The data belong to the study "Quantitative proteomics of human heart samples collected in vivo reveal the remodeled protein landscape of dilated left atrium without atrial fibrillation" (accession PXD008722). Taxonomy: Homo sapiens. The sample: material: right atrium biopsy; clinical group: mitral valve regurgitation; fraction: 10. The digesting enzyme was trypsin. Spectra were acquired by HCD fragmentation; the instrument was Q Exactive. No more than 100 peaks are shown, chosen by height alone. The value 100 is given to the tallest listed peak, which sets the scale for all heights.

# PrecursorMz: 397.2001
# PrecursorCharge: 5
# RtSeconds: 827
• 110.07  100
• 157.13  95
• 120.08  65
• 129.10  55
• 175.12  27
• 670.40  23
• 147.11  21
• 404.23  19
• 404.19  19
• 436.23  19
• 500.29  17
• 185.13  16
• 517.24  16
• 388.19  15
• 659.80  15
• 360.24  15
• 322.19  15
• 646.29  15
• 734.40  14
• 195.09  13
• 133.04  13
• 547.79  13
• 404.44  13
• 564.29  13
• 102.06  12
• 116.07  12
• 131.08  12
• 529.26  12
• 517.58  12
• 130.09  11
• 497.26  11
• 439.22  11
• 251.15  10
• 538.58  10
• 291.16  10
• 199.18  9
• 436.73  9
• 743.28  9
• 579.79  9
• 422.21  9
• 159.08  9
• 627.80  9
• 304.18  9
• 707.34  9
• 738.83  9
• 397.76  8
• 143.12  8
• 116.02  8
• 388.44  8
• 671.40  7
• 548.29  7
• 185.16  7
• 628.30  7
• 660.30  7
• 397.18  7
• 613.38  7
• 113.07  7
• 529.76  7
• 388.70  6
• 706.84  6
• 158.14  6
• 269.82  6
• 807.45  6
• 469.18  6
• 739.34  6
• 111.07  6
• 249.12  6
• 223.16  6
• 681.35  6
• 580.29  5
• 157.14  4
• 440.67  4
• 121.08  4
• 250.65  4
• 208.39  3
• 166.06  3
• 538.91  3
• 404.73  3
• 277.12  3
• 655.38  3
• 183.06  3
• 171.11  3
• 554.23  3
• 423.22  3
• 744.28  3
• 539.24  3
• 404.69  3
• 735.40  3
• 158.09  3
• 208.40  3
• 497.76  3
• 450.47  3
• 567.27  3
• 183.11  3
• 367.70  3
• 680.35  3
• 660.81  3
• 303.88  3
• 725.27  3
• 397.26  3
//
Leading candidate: ALALHGTC[+57.0215]TGEHGIGM[+15.9949]GKR (0.99)
Modifications: carbamidomethylation on C8 and oxidation on M16 | Formula: C81H136N28O26S2 | Calculated mass: 1980.9622 Da | Mass error: +1.0 ppm | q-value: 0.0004 | Protein: Probable D-lactate dehydrogenase, mitochondrial (LDHD, Q86WU2) | Protein positions: 455-473 | Species: Homo sapiens | Measured neutral mass: 1980.964 Da | Order not fixed by the main ion series: A1-L2, A3-L4, G6-T7, G10-E11, G13-I14, G15-M16, G17-K18
Annotated peaks: 102.06 (immonium E), 110.07 (immonium H), 111.07 (immonium H 13C), 133.04 (immonium C(cam)), 157.13 (a2+), 158.09 (y1-NH3+), 158.14 (a2+ 13C), 175.12 (y1+), 185.13 (b2+), 291.16 (y8+++), 322.19 (int ALH), 360.24 (y3+), 367.70 (y7++), 404.23 (y8-CH4SO++), 404.73 (y8-CH4SO++ 13C), 436.23 (y8++), 436.73 (y8++ 13C), 497.26 (y10-CH4SO++), 497.76 (y10-CH4SO++ 13C), 500.29 (y5-CH4SO+), 529.26 (y10++), 529.76 (y10++ 13C), 538.58 (y15+++), 538.91 (y15+++ 13C), 539.24 (y15+++ 13C2), 547.79 (y11-CH4SO++), 548.29 (y11-CH4SO++ 13C), 564.29 (y5+), 579.79 (y11++), 580.29 (y11++ 13C), 613.38 (y6-CH4SO+), 627.80 (y12-CH4SO++), 628.30 (y12-CH4SO++ 13C), 659.80 (y12++), 660.30 (y12++ 13C), 660.81 (y12++ 13C2), 670.40 (y7-CH4SO+), 671.40 (y7-CH4SO+ 13C), 706.84 (y14-CH4SO++), 707.34 (y14-CH4SO++ 13C), 734.40 (y7+), 735.40 (y7+ 13C), 738.83 (y14++), 739.34 (y14++ 13C), 807.45 (y8-CH4SO+)